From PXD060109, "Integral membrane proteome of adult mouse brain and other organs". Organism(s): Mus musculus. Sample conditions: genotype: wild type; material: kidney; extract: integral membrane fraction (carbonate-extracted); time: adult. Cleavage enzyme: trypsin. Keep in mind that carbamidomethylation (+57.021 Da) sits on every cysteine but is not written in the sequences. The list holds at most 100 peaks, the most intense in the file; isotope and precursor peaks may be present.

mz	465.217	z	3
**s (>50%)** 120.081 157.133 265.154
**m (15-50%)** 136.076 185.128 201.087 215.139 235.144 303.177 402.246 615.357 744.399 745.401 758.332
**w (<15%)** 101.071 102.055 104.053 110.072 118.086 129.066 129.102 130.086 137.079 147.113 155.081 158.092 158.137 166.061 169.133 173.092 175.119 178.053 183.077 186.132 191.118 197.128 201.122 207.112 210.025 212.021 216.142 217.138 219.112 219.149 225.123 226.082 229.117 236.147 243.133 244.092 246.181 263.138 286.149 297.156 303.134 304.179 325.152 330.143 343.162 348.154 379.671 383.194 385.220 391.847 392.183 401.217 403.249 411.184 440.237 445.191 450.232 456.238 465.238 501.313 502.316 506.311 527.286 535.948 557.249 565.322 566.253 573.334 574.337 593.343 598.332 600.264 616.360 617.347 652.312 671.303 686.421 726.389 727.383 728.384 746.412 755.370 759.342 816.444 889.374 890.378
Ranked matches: {"YVEIMSACHQR": "99%"}
PTMs: only the fixed ones
Formula: C58H92N18O18S2
Cleavages seen: 9 of 10
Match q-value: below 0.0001
From protein: Uncharacterized aarF domain-containing protein kinase 5 (Adck5, Q80V03)
Location: 119-129
Precursor neutral mass: 1392.629 Da
Interpreted peaks: y1+ 175.119, y2+ 303.177, y3+ 440.237, y4+ 600.264, y5+ 671.303, y6+ 758.332, y6++ 379.671, y7+ 889.374, y7++ 445.191, y9++ 566.253, b2+ 263.138, b3+ 392.183, y1-NH3+ 158.092, y2-NH3+ 286.149, y9-H2O++ 557.249, a2+ 235.144, Imm-Q 101.071, Imm-E 102.055, Imm-M 104.053, Imm-H 110.072, Imm-Y 136.076, Imm-Y 13C 137.079, a2+ 13C 236.147, y2+ 13C 304.179, y6+ 13C 759.342, y7+ 13C 890.378
Further peaks fit a co-eluting peptide: ALENVVGAR [z=2] - b2+ 185.128, y4+ 402.246, y5+ 501.313, y6+ 615.357, y7+ 744.399